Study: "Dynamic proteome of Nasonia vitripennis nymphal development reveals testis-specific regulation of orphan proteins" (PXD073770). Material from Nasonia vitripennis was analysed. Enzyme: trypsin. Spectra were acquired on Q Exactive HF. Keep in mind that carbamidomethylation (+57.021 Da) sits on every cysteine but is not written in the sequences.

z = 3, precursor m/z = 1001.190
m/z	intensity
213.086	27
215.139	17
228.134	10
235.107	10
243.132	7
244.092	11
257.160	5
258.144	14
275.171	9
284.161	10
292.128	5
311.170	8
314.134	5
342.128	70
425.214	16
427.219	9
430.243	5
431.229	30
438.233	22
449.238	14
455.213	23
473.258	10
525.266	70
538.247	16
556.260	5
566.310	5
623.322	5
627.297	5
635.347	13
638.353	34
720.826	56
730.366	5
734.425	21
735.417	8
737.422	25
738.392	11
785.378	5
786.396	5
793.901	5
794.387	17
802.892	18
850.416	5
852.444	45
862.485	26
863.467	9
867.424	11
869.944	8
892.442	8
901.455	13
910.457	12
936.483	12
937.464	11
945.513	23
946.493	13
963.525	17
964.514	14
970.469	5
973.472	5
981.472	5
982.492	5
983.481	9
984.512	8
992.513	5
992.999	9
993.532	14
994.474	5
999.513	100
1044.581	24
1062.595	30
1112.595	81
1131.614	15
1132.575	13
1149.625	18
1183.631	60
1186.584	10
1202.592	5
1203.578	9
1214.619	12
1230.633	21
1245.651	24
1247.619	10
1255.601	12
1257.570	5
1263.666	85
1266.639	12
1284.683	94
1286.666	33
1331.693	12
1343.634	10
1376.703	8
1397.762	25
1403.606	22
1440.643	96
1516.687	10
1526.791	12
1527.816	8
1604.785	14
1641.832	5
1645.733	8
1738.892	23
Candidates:
#1 LSSHPIVQTVSNPDEITAIFDVISYQK: high, 99%
Modified residues: none
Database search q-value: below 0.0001
Residues whose order the peaks leave open: L1-H4, P5-I6, Q26-K27
Peak labels: 999.513 [y8] | 1284.683 [y11] | 1263.666 [b12] | 1112.595 [y9] | 525.266 [y4] | 342.128 [internal PDE] | 1183.631 [y10] | 852.444 [y7] | 638.353 [y5] | 1062.595 [b10] | 213.086 [internal PD] | 862.485 [b8] | 1397.762 [y12] | 737.422 [y6] | 1245.651 [b12-H2O] | 1044.581 [b10-H2O] | 455.213 [internal PDEI] | 945.513 [b9-H2O] | 1738.892 [y15] | 438.233 [y3] | 734.425 [b7] | 1230.633 [b23-NH3²⁺] | 1149.625 [b11] | 802.892 [b15²⁺] | 963.525 [b9] | 794.387 [b15-NH3²⁺] | 215.139 [internal IT] | 425.214 [b4] | 1131.614 [b11-H2O] | 258.144 [y2-NH3] | 1604.785 [b15] | 635.347 [b6] | 946.493 [b9-NH3] | 901.455 [b17-NH3²⁺] | 1526.791 [y13] | 936.483 [b18-H2O²⁺] | 473.258 [b9-H2O²⁺] | 228.134 [internal VQ] | 275.171 [y2] | 869.944 [y15²⁺] | 311.170 [y5-NH3²⁺] | 243.132 [internal EI] | 627.297 [internal PDEITA] | 623.322 [b12-H2O²⁺] | 257.160 [y2-H2O] | 1641.832 [y14] | 793.901 [b15-H2O²⁺] | 970.469 [y17²⁺] | 982.492 [y8-NH3] | 292.128 [internal YQ] | 566.310 [b11-H2O²⁺] | 556.260 [internal PDEIT]